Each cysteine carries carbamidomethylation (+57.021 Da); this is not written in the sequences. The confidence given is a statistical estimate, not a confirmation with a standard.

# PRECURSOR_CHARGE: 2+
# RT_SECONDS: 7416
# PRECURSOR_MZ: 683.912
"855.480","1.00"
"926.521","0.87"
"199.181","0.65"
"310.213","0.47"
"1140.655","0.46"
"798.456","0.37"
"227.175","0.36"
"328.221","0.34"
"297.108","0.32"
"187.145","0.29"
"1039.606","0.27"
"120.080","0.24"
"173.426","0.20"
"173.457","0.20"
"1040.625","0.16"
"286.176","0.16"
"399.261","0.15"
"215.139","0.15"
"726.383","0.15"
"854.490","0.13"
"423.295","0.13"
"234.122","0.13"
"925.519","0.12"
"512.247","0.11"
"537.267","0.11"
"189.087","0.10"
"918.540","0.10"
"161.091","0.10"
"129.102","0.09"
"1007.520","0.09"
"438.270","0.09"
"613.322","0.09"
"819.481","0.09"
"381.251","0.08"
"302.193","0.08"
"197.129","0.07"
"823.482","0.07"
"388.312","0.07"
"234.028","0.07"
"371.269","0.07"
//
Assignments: 855.480 [y8], 926.521 [y9], 199.181 [a2], 310.213 [b3-H2O], 1140.655 [y11], 798.456 [y7], 227.175 [b2], 328.221 [b3], 187.145 [internal IT-CO], 1039.606 [y10], 120.080 [imm(F)], 286.176 [internal TLA], 399.261 [internal ITLA], 215.139 [internal IT], 423.295 [b4-H2O], 302.193 [y2], 197.129 [internal IT-H2O]
Putative IDs: {"IITLAGPTNAIFK[+8.0142]": "very strong, 99%"}
Mods: a heavy SILAC label on K13
Calculated monoisotopic mass: 1365.8111 Da
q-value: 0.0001
Protein: Poly(rC)-binding protein 2 (PCBP2, Q15366)
Residues: 58-70
Organism: Homo sapiens
Residues the ladder does not order: P7-I11, F12-K13

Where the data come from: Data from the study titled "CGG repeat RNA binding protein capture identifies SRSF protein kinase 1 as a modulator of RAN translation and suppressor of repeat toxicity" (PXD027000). The sample was prepared from Homo sapiens. The sample: strain: HEK293T; material: cells; extract: FLAG pull-down of PP7-tagged RNA. The enzyme used for digestion was trypsin. MS2 spectra: HCD, acquired on Orbitrap Fusion.